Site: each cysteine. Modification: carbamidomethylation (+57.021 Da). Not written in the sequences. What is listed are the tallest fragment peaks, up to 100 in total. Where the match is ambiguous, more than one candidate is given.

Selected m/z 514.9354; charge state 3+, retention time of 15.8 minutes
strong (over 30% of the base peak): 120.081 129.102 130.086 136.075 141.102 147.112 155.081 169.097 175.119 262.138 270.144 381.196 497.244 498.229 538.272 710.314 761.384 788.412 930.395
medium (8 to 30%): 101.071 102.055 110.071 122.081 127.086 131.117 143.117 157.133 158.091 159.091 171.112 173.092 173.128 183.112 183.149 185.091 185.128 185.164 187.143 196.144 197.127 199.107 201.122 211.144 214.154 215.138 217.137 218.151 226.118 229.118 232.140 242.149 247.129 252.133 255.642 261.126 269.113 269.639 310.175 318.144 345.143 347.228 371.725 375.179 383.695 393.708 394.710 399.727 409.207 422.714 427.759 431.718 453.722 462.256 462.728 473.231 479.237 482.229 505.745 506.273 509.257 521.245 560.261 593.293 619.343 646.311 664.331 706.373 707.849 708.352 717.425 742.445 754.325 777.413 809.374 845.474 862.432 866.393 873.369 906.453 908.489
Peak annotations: {"147.112": "y1 +K", "262.138": "y2 +D", "409.207": "y3 +F", "619.343": "y5 +PL", "310.175": "y5^2", "706.373": "y6 +S", "777.413": "y7 +A", "906.453": "y8 +E", "707.849": "y13^2", "538.272": "b5", "269.639": "b5^2", "383.695": "b7^2 +VE", "462.728": "b9^2 +AS", "129.102": "y1-H2O", "130.086": "y1-NH3", "169.097": "b2-NH3", "521.245": "b5-NH3", "261.126": "b5-NH3^2", "375.179": "b7-NH3^2", "453.722": "b9-H2O^2", "509.257": "precursor-NH3^3", "101.071": "imm(Q)", "102.055": "imm(E)", "110.071": "imm(H)", "120.081": "imm(F)", "708.352": "y13^2 iso1"}
Putative peptide: KGQSHVEASPLFDK (0.99)
Modifications: none; Elemental formula: C68H107N19O22; Theoretical neutral mass: 1541.7838 Da; Intensity explained: 32%; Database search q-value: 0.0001; Neutral mass: 1541.784 Da; Order not fixed by the main ion series: G2-H5, P10-L11

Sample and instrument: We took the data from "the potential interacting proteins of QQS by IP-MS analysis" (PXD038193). The biological material was derived from Arabidopsis thaliana. The sample: material: anthers; time: flower stage 12-15; genotype: wild type; extract: anti-FLAG immunoprecipitation. The digest was prepared with trypsin. Recorded with HCD fragmentation (instrument: LTQ).